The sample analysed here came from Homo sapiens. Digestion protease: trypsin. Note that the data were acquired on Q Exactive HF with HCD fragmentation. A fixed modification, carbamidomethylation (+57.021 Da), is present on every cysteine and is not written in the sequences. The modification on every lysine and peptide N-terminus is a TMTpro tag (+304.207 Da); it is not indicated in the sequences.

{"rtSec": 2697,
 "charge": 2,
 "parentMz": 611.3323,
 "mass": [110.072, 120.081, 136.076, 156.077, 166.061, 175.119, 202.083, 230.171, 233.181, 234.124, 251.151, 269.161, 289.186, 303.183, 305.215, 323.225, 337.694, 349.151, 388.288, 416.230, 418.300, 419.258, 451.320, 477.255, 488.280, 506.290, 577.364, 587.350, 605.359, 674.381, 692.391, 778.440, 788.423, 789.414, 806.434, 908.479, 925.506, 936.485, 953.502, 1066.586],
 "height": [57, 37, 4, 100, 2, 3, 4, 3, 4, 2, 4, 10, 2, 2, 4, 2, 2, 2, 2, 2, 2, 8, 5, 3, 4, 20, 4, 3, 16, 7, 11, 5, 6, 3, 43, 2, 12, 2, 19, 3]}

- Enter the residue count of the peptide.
  8 residues long.

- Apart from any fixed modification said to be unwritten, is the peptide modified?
  No, none.

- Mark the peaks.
  156.077 -> y1 +H, 269.161 -> y2 +L, 416.230 -> y3 +F, 419.258 -> b1 +N, 506.290 -> b2 +S, 605.359 -> b3 +V, 692.391 -> b4 +S, 806.434 -> b5 +N, 953.502 -> b6 +F, 1066.586 -> b7 +L, 251.151 -> y2-H2O, 488.280 -> b2-H2O, 587.350 -> b3-H2O, 674.381 -> b4-H2O, 788.423 -> b5-H2O, 789.414 -> b5-NH3, 577.364 -> a3, 778.440 -> a5, 925.506 -> a6, 202.083 -> int(SN), 349.151 -> int(SNF), 110.072 -> imm H, 120.081 -> imm F, 305.215 -> whole tag

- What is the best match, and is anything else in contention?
  NSVSNFLH
Assignment confidence: 0.99

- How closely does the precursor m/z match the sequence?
  The expected m/z is 611.3310, making the error +2.1 ppm.